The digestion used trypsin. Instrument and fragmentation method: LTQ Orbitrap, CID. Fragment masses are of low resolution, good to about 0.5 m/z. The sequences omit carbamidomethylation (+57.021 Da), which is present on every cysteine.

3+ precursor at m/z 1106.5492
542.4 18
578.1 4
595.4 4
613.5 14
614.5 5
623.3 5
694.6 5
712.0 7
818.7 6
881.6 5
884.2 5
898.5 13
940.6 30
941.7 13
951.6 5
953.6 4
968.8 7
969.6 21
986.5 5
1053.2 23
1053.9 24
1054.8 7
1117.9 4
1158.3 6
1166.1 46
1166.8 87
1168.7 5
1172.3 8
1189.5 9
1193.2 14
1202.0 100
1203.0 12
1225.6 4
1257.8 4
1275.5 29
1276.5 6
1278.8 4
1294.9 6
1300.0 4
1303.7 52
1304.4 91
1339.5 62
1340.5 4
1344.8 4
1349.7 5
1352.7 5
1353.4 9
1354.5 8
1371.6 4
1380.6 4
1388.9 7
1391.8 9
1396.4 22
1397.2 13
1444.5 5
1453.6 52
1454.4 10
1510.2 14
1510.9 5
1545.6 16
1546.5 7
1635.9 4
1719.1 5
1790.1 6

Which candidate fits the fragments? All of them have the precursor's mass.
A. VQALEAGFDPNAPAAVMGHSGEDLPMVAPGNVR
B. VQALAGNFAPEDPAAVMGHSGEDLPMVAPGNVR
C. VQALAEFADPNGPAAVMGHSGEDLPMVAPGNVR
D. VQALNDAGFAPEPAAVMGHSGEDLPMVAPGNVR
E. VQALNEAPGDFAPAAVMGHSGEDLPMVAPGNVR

Candidate D, VQALNDAGFAPEPAAVMGHSGEDLPMVAPGNVR.

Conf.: 0.90
Marked peaks:
- y5, 542.4
- y6-H2O, 595.4
- y6, 613.5
- y6 iso1, 614.5
- y16 2+, 818.7
- y17 2+, 884.2
- b9-H2O, 898.5
- y9, 940.6
- y9 iso1, 941.7
- y21 2+, 1053.2
- y22 2+, 1117.9
- y23 2+, 1166.1
- y11, 1168.7
- b24 2+, 1189.5
- y24 2+, 1202.0
- y25 2+, 1275.5
- y26 2+ or b26 2+, 1303.7
- y27 2+, 1339.5
- b27 2+, 1353.4
- b28 2+, 1388.9
- y29 2+, 1453.6
- y30 2+, 1510.2
- y31 2+, 1545.6
- y16, 1635.9